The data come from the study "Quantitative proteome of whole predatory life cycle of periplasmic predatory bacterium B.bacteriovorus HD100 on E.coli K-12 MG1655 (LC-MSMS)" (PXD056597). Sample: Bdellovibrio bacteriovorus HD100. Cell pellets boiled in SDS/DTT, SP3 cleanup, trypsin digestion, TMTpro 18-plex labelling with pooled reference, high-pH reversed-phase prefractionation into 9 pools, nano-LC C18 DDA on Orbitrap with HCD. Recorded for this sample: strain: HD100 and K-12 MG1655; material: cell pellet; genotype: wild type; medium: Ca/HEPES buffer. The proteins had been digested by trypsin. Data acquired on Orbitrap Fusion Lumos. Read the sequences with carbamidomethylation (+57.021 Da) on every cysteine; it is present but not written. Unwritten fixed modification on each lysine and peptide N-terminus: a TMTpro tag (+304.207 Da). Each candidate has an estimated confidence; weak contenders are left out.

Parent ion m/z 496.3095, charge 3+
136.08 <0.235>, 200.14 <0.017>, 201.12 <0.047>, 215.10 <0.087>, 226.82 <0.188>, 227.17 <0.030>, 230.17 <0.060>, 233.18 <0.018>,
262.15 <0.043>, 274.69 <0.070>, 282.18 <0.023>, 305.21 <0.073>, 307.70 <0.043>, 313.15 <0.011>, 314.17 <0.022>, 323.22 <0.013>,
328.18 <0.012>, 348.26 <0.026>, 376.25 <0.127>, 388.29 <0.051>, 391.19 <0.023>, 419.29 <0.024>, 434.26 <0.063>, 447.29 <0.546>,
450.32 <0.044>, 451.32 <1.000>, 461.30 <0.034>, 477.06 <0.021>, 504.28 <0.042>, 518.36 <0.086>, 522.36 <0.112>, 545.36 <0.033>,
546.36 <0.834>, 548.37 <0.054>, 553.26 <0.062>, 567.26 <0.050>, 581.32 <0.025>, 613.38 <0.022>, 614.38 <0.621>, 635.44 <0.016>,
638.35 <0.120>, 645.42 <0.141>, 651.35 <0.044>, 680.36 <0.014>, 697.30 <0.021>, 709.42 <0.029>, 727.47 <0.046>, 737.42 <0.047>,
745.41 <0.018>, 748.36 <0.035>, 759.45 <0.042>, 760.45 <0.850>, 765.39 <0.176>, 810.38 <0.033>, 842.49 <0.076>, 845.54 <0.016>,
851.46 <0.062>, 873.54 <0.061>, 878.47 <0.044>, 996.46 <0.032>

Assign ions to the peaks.
451.32 y1
614.38 y2
307.70 y2++
727.47 y3
842.49 y4
376.25 b1
447.29 b2
546.36 b3
645.42 b4
760.45 b5
873.54 b6
348.26 a1
419.29 a2
518.36 a3
845.54 a6
215.10 int. VD
314.17 int. VVD
328.18 int. VDL
136.08 immonium Y
305.21 intact tag

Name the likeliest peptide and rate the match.
AAVVDLYK 0.99
Probable second peptide in the scan: EFGVNLAK (3+, m/z 495.97): y2 522.36, b2 581.32, y3 635.44, b3 638.35, b4 737.42, b5 851.46